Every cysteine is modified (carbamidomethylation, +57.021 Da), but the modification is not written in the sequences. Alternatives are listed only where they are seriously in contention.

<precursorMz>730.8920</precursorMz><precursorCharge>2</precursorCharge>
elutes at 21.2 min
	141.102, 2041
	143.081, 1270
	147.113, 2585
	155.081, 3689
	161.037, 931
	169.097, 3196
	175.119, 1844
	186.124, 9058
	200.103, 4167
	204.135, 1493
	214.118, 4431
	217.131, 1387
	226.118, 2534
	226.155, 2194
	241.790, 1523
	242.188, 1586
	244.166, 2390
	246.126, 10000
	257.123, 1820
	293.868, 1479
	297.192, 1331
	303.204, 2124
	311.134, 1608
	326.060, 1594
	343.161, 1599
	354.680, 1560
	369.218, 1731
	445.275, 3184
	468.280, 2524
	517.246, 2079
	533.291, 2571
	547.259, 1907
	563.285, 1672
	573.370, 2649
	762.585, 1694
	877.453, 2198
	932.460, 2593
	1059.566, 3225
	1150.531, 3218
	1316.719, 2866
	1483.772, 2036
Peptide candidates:
#1 CLKDLEEKGQIK (0.90)
Modified residues: only the fixed ones
Elemental formula: C62H109N17O21S
Error: -0.7 ppm
Backbone bonds with an ion: 5 of 11
Measured neutral mass: 1459.769 Da
Order not fixed by the main ion series: C1-K3, L5-E7, G9-I11
Labelled peaks:
ion	m/z
a2	246.126
y9	1059.566
y4	445.275
y5	573.370
y1	147.113
b4	517.246
y2-18	242.188

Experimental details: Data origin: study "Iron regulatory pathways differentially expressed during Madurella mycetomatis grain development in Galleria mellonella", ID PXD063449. The sample derives from Madurella mycetomatis. Sample details: strain: MM55; material: mycelia; treatment: iron limitation; time: 7 days; medium: iron-deplete yeast nitrogen base with glucose and glutamine, pH 6.5; extract: SDS lysate, FASP tryptic digest. Digestion was done with trypsin. Which instrument and fragmentation? Q Exactive and HCD.